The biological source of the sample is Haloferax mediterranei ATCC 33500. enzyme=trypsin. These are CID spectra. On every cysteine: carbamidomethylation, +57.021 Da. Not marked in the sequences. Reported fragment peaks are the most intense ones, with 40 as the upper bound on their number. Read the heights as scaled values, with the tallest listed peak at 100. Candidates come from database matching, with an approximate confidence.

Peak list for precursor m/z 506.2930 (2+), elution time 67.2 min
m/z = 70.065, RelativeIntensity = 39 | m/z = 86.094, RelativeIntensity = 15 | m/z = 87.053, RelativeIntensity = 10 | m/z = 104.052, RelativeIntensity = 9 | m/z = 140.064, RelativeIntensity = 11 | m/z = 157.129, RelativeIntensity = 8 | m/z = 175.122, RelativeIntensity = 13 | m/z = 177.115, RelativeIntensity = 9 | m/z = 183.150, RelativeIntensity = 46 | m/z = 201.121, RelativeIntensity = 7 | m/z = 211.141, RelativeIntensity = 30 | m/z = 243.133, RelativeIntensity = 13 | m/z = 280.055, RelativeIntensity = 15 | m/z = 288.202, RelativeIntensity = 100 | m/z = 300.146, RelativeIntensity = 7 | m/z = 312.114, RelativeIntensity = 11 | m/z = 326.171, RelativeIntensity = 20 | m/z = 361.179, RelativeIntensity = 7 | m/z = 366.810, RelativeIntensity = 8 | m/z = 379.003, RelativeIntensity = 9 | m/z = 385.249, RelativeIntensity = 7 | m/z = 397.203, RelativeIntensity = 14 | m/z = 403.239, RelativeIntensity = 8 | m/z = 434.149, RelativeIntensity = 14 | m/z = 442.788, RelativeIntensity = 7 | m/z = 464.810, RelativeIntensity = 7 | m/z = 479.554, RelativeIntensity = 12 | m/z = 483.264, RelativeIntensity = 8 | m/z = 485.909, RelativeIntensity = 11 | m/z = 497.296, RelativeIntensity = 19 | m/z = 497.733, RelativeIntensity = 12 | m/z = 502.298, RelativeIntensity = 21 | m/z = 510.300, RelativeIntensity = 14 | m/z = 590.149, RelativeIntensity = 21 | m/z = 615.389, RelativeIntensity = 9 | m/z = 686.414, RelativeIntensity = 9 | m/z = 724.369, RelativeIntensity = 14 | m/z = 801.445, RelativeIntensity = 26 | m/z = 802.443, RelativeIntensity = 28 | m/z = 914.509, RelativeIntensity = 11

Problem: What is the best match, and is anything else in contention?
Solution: PIDALVDLR
Probability correct: 0.99

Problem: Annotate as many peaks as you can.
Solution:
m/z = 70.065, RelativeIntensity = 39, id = immonium P | m/z = 86.094, RelativeIntensity = 15, id = immonium L/I | m/z = 87.053, RelativeIntensity = 10, id = unassigned | m/z = 104.052, RelativeIntensity = 9, id = unassigned | m/z = 140.064, RelativeIntensity = 11, id = unassigned | m/z = 157.129, RelativeIntensity = 8, id = unassigned | m/z = 175.122, RelativeIntensity = 13, id = y1+ | m/z = 177.115, RelativeIntensity = 9, id = unassigned | m/z = 183.150, RelativeIntensity = 46, id = a2+ | m/z = 201.121, RelativeIntensity = 7, id = unassigned | m/z = 211.141, RelativeIntensity = 30, id = b2+ | m/z = 243.133, RelativeIntensity = 13, id = unassigned | m/z = 280.055, RelativeIntensity = 15, id = unassigned | m/z = 288.202, RelativeIntensity = 100, id = y2+ | m/z = 300.146, RelativeIntensity = 7, id = unassigned | m/z = 312.114, RelativeIntensity = 11, id = unassigned | m/z = 326.171, RelativeIntensity = 20, id = b3+ | m/z = 361.179, RelativeIntensity = 7, id = unassigned | m/z = 366.810, RelativeIntensity = 8, id = unassigned | m/z = 379.003, RelativeIntensity = 9, id = unassigned | m/z = 385.249, RelativeIntensity = 7, id = unassigned | m/z = 397.203, RelativeIntensity = 14, id = b4+ | m/z = 403.239, RelativeIntensity = 8, id = unassigned | m/z = 434.149, RelativeIntensity = 14, id = unassigned | m/z = 442.788, RelativeIntensity = 7, id = unassigned | m/z = 464.810, RelativeIntensity = 7, id = unassigned | m/z = 479.554, RelativeIntensity = 12, id = unassigned | m/z = 483.264, RelativeIntensity = 8, id = unassigned | m/z = 485.909, RelativeIntensity = 11, id = unassigned | m/z = 497.296, RelativeIntensity = 19, id = p-H2O++ | m/z = 497.733, RelativeIntensity = 12, id = unassigned | m/z = 502.298, RelativeIntensity = 21, id = y4+ | m/z = 510.300, RelativeIntensity = 14, id = b5+ | m/z = 590.149, RelativeIntensity = 21, id = unassigned | m/z = 615.389, RelativeIntensity = 9, id = y5+ | m/z = 686.414, RelativeIntensity = 9, id = y6+ | m/z = 724.369, RelativeIntensity = 14, id = unassigned | m/z = 801.445, RelativeIntensity = 26, id = y7+ | m/z = 802.443, RelativeIntensity = 28, id = unassigned | m/z = 914.509, RelativeIntensity = 11, id = unassigned

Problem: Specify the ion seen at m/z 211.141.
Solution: The peak at m/z 211.141 is b2+: the first 2 residues (PI), charge 1+.

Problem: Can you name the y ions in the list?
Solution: y1, y2, y4, y5, y6 and y7.

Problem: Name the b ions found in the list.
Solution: b2, b3, b4 and b5.